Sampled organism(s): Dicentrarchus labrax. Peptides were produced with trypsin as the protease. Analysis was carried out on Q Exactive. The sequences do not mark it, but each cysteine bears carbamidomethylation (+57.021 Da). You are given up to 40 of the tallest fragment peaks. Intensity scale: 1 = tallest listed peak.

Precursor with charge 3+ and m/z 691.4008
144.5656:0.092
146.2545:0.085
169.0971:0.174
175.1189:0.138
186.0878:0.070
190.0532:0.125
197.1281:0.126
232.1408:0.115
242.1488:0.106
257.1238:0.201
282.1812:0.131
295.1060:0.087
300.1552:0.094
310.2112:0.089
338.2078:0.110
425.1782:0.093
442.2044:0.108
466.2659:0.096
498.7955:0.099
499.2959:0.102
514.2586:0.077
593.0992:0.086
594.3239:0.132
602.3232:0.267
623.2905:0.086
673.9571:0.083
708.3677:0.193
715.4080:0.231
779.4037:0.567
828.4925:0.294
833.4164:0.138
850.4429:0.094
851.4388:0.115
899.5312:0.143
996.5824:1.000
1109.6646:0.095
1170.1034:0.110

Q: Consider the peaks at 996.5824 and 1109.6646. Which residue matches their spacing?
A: That is a gap of 113.0822, so it matches leucine or isoleucine (L/I) (residue mass 113.0841).

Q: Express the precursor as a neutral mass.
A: Neutral mass = 3 × (m/z − 1.00728) = 2071.181 Da.

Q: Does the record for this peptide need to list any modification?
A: Yes. Modification(s): cyclisation to pyroglutamate on the N-terminus.

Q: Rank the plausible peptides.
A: [Gln->pyro-Glu]-QLIQQNAALLPALLQEIGR (prob. 0.99)

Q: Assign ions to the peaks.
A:
mz,ion
169.0971,internal-PA
175.1189,y1
186.0878,internal-NA
197.1281,a2
232.1408,y2
242.1488,internal-IQ
257.1238,internal-QQ
282.1812,internal-LPA
300.1552,internal-EIG
310.2112,a3
338.2078,b3
442.2044,internal-QQNA
466.2659,b4
498.7955,y9^2+
499.2959,y9^2+ isotope
594.3239,b5
602.3232,y5
708.3677,b6
715.4080,y6
779.4037,b7
828.4925,y7
833.4164,b8-NH3
850.4429,b8
899.5312,y8
996.5824,y9
1109.6646,y10